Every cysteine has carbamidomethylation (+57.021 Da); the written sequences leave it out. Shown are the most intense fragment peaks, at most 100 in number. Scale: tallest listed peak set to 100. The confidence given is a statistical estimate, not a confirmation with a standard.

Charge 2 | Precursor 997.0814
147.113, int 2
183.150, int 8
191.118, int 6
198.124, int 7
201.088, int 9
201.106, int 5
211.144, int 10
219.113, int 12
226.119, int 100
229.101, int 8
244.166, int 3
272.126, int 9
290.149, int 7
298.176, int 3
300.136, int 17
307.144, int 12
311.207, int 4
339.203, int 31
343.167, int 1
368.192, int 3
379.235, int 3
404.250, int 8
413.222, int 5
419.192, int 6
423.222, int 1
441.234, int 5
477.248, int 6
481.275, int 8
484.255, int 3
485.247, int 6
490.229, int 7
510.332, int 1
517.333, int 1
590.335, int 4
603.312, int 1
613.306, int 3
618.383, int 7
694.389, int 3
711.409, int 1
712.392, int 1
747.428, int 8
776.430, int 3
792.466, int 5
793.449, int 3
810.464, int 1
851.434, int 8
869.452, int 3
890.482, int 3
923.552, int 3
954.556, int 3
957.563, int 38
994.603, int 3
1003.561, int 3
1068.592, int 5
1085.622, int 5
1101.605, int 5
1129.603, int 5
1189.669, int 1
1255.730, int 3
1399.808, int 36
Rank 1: AAIPQIPLSVLNSVIAVCK
Estimated probability: 99%
Chemical formula: C90H157N23O25S; Cleavages seen: 10 of 18; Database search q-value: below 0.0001; Stretches of unproven order: A1-Q5, P7-L8, S9-V10, S13-V14, A16-V17
Ion assignments: 147.113 [y(1)], 307.144 [y(2)], 477.248 [y(4)], 481.275 [b(5)], 590.335 [y(5)], 776.430 [y(7)], 890.482 [y(8)], 1003.561 [y(9)], 1085.622 [y(10)-NH3], 1189.669 [y(11)], 1399.808 [y(13)]

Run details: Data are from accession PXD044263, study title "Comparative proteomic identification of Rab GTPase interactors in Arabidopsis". The sample comes from Arabidopsis thaliana. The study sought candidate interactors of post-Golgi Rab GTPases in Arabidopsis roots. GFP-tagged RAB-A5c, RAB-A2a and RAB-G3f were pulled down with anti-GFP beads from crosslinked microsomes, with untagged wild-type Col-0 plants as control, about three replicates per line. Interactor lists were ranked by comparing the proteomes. Sample conditions: strain: Col-0; material: roots; treatment: naphthyl acetic acid; dose: 5 µM; time: 3 days after treatment (17 days growth); medium: 0.3x Murashige and Skoog, 1% sucrose, liquid; extract: anti-GFP co-immunoprecipitation of crosslinked microsomes. Digestion was done with trypsin. Acquisition instrument: Q Exactive.